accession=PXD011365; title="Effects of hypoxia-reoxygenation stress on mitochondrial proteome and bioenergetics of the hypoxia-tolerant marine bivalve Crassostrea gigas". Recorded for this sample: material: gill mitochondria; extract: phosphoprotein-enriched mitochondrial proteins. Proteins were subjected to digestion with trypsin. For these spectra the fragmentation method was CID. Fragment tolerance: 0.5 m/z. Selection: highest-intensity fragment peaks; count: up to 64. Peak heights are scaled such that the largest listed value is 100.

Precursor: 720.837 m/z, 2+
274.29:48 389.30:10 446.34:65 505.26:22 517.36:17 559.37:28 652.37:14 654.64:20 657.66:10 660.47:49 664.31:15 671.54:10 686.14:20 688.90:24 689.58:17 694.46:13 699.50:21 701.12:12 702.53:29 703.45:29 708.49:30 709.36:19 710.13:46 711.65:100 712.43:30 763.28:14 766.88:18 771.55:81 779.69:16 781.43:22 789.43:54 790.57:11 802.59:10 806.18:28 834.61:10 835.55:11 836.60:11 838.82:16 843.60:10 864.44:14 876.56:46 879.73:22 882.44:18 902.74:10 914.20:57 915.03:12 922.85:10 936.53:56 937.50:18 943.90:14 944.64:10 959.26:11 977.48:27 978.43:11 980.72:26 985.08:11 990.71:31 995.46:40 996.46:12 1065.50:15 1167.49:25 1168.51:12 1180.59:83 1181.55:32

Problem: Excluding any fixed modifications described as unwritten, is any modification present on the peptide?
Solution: Affirmative: oxidation on M2.

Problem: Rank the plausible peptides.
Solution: LM(ox)DEFETIGDVR
Match confidence: 99%

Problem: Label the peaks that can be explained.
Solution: 711.65 precursor-H2O++; 1180.59 y10+; 446.34 y4+; 936.53 y8+; 789.43 y7+; 660.47 y6+; 274.29 y2+; 995.46 b8+; 1181.55 y10+ 13C; 559.37 y5+; 977.48 b8-H2O+; 1167.49 b10+; 505.26 b4+; 781.43 b6+; 937.50 y8+ 13C; 882.44 b7+; 664.31 y11++; 1065.50 y9+; 652.37 b5+; 864.44 b7-H2O+; 763.28 b6-H2O+; 1168.51 b10+ 13C; 996.46 b8+ 13C; 978.43 b8-H2O+ 13C; 790.57 y7+ 13C; 389.30 y3+